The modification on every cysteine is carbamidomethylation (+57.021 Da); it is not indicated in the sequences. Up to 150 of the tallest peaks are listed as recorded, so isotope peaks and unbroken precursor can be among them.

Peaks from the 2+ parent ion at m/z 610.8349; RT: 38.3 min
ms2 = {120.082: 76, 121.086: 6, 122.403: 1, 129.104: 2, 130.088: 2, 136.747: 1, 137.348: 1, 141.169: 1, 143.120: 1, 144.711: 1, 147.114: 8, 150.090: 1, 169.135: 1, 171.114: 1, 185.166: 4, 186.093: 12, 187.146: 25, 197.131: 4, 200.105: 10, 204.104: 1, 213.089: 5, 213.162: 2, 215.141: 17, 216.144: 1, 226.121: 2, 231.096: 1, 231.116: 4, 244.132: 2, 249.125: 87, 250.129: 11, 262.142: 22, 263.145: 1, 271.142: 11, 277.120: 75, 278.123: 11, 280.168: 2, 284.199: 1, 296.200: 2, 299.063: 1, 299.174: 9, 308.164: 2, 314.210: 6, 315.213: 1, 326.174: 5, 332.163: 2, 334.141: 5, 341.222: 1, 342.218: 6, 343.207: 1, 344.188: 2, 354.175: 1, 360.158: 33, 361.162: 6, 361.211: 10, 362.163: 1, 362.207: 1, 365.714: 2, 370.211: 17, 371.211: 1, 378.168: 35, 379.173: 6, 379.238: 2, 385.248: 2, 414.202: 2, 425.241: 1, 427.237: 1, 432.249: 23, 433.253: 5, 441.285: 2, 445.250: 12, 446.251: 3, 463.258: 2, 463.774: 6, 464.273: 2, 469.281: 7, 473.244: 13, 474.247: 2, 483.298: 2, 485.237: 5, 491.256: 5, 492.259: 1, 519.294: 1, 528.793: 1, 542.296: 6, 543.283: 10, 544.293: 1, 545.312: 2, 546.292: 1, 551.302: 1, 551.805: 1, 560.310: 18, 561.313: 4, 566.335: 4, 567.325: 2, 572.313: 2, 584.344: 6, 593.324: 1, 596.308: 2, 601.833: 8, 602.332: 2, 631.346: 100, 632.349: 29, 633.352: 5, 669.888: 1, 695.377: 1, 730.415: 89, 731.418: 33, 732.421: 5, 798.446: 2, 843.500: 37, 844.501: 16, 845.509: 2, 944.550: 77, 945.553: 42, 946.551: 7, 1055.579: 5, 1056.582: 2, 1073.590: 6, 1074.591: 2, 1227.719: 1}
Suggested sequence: FQ(+0.98)TLVAQAVDK
Estimated probability: 0.99
Mods: deamidation on Q2 | Molecular formula: C55H89N13O18 | Mass error: +8.5 ppm | Share of listed intensity explained: 90% | Bond coverage: 10 of 10 | Precursor neutral mass: 1219.655 Da | Order not shown by the fragments: none
Fragment matches: 120.082 (imm. F), 121.086 (imm. F isotope), 129.104 (y1-H2O+), 130.088 (y1-NH3+), 143.120 (internal VA-CO), 147.114 (y1+), 171.114 (internal VA), 185.166 (internal LV-CO), 187.146 (internal TL-CO), 197.131 (internal TL-H2O), 200.105 (internal AQ), 213.162 (internal LV), 215.141 (internal TL), 216.144 (internal TL isotope), 244.132 (y2-H2O+), 249.125 (a2+), 250.129 (a2+ isotope), 262.142 (y2+), 263.145 (y2+ isotope), 271.142 (internal AQA), 277.120 (b2+), 278.123 (b2+ isotope), 284.199 (internal LVA), 296.200 (internal TLV-H2O), 299.174 (internal VAQ), 314.210 (internal TLV), 315.213 (internal TLV isotope), 344.188 (y3-NH3+), 360.158 (b3-H2O+), 361.162 (b3-H2O+ isotope), 361.211 (y3+), 362.163 (b3-H2O+ 2nd isotope), 365.714 (y7++), 370.211 (internal VAQA), 371.211 (internal VAQA isotope), 378.168 (b3+), 379.173 (b3+ isotope), 385.248 (internal TLVA), 414.202 (internal QAVD), 432.249 (y4+), 433.253 (y4+ isotope), 463.258 (a4+), 463.774 (y9-H2O++), 464.273 (y9-H2O++ isotope), 473.244 (b4-H2O+), 474.247 (b4-H2O+ isotope), 491.256 (b4+), 492.259 (b4+ isotope), 542.296 (y5-H2O+), 543.283 (y5-NH3+), 560.310 (y5+), 561.313 (y5+ isotope), 572.313 (b5-H2O+), 601.833 (precursor-H2O++), 602.332 (precursor-H2O++ isotope), 631.346 (y6+), 632.349 (y6+ isotope), 633.352 (y6+ 2nd isotope), 730.415 (y7+), 731.418 (y7+ isotope), 732.421 (y7+ 2nd isotope), 843.500 (y8+), 844.501 (y8+ isotope), 845.509 (y8+ 2nd isotope), 944.550 (y9+), 945.553 (y9+ isotope), 946.551 (y9+ 2nd isotope), 1055.579 (y10-H2O+), 1056.582 (y10-H2O+ isotope), 1073.590 (y10+), 1074.591 (y10+ isotope)

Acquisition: Species of origin: Homo sapiens. Digestion enzyme: trypsin. Fragmentation technique: HCD.